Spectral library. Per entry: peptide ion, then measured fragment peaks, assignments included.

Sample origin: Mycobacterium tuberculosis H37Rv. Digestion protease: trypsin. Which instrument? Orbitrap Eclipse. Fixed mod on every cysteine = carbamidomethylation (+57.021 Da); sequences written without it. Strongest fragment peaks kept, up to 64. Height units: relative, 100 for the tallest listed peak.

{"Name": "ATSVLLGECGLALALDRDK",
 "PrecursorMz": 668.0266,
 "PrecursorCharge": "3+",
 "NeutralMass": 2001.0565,
 "data": [[145.096, 9.9, "a2"], [155.081, 7.2, "b2-H2O"], [159.112, 12.2, "int(SV-CO)"], [171.149, 14.0], [173.091, 10.1, "b2"], [175.118, 6.1], [185.164, 6.9], [187.071, 7.6, "int(GE)"], [187.107, 8.8, "int(SV)"], [199.143, 9.2], [199.180, 8.2], [201.123, 6.3], [224.102, 21.0], [242.113, 19.1, "b3-H2O"], [270.145, 24.0], [270.181, 6.3], [282.181, 13.6, "int(SVL-H2O)"], [286.140, 14.3], [288.119, 22.6], [300.191, 9.0, "int(SVL)"], [309.155, 16.1], [313.186, 8.7], [327.166, 13.7], [331.199, 6.7, "a4"], [341.020, 6.7], [341.182, 19.1, "b4-H2O"], [342.018, 7.3], [359.027, 6.9], [359.193, 13.0, "b4"], [360.030, 8.3], [387.187, 19.8], [418.240, 10.5, "y3"], [428.214, 11.3], [430.088, 7.0], [438.199, 9.2], [439.182, 29.2], [454.266, 7.9, "b5-H2O"], [456.209, 100.0], [472.277, 8.7, "b5"], [533.272, 10.5, "y4"], [537.270, 5.7], [555.278, 18.1], [616.328, 19.4, "y11(2+)"], [646.351, 12.6, "y5"], [647.345, 6.9], [680.849, 8.9, "y12(2+)"], [701.330, 6.6], [709.361, 99.4, "y13(2+)"], [717.389, 31.6, "y6"], [765.902, 84.2, "y14(2+)"], [822.444, 65.5, "y15(2+)"], [830.475, 27.2, "y7"], [871.975, 10.4, "y16(2+)"], [901.511, 39.7, "y8"], [915.494, 24.8, "y17(2+)"], [993.547, 7.6], [994.549, 11.3], [1064.578, 5.7], [1065.583, 10.6], [1071.617, 19.4, "y10"], [1135.625, 13.6], [1136.621, 21.3], [1231.649, 12.1, "y11"], [1417.714, 13.1, "y13"]]}
How sure: 99%

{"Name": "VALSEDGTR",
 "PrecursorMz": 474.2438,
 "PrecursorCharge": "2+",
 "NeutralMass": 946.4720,
 "data": [[110.071, 5.2], [120.081, 36.1], [129.102, 13.6], [130.086, 8.2], [143.118, 37.7, "a2"], [147.113, 9.8], [155.118, 10.0], [157.134, 8.5, "int(AL-CO)"], [158.092, 13.3, "y1-NH3"], [159.077, 5.5, "int(GT)"], [171.113, 35.9, "b2"], [173.129, 10.2, "int(LS-CO)"], [175.119, 22.1, "y1"], [181.663, 9.8], [183.112, 7.0, "int(LS-H2O)"], [185.129, 5.6, "int(AL)"], [201.123, 7.6, "int(LS)"], [212.103, 7.7], [215.139, 7.2], [219.117, 22.1], [233.165, 38.8], [243.134, 6.6], [258.145, 9.0], [261.162, 9.4], [275.171, 8.1], [310.143, 5.0], [317.218, 7.1], [333.126, 5.4], [333.189, 57.9, "y3"], [340.162, 11.7], [385.223, 5.1], [386.208, 5.8], [406.216, 6.5], [442.748, 6.1], [445.234, 5.2], [448.216, 19.4, "y4"], [452.209, 5.2], [469.242, 12.3], [486.269, 54.9], [502.306, 7.0], [516.318, 6.4], [573.340, 8.8], [577.261, 22.4, "y5"], [578.256, 6.4], [583.287, 6.0], [600.312, 5.7], [615.382, 10.3], [646.279, 6.3, "y6-H2O"], [664.292, 100.0, "y6"], [670.312, 4.9], [684.372, 9.8], [687.345, 41.2], [702.379, 13.6], [704.383, 13.0], [759.357, 5.8, "y7-H2O"], [762.409, 5.9], [763.368, 6.3], [777.376, 89.3, "y7"], [811.436, 10.4], [830.399, 6.4, "y8-H2O"], [833.427, 8.0], [834.415, 19.7], [843.451, 5.1], [848.415, 46.3, "y8"]]}
How sure: 99%

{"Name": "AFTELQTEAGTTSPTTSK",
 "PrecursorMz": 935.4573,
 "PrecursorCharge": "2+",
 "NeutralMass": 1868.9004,
 "data": [[120.081, 9.3, "F immonium"], [127.039, 7.6], [181.652, 8.4], [181.669, 9.3], [191.118, 26.3, "a2"], [213.087, 13.0, "int(TE-H2O)"], [219.113, 13.5, "b2"], [231.098, 29.2, "int(TE)"], [234.146, 15.2, "y2"], [242.150, 7.4, "int(LQ)"], [249.125, 7.5, "int(FT)"], [282.146, 7.4], [302.150, 37.2, "b3-H2O"], [320.160, 28.6, "b3"], [326.172, 6.6, "int(TEL-H2O)"], [335.193, 14.9, "y3"], [343.200, 5.8, "int(LQT)"], [344.184, 17.1, "int(TEL)"], [353.181, 8.3], [378.167, 5.7, "int(FTE)"], [397.209, 10.0], [403.196, 9.3], [413.179, 8.1], [415.225, 7.4], [421.208, 6.8, "a4"], [431.193, 50.2, "b4-H2O"], [436.233, 8.9], [449.204, 30.1, "b4"], [454.231, 7.0], [472.243, 9.2, "int(TELQ)"], [497.273, 8.7], [515.281, 8.9, "y5-H2O"], [517.270, 10.9], [533.295, 99.2, "y5"], [533.379, 8.3], [544.276, 20.6, "b5-H2O"], [562.288, 20.3, "b5"], [602.317, 6.8, "y6-H2O"], [620.327, 42.5, "y6"], [645.329, 5.8], [654.309, 6.1], [672.342, 7.0, "b6-H2O"], [690.347, 6.2, "b6"], [721.373, 29.6, "y7"], [773.376, 9.7, "b7-H2O"], [804.399, 7.0], [822.422, 22.0, "y8"], [840.517, 7.2], [861.435, 6.2, "y9-H2O"], [871.432, 7.9], [879.444, 86.6, "y9"], [902.421, 9.3, "b8-H2O"], [920.430, 5.7, "b8"], [950.480, 90.5, "y10"], [1061.518, 14.8, "y11-H2O"], [1079.518, 59.9, "y11"], [1162.552, 15.1, "y12-H2O"], [1180.570, 100.0, "y12"], [1272.582, 6.2], [1273.589, 13.3], [1290.634, 12.2], [1291.609, 42.4, "y13-NH3"], [1308.627, 52.2, "y13"], [1421.716, 12.0, "y14"]]}
How sure: 99%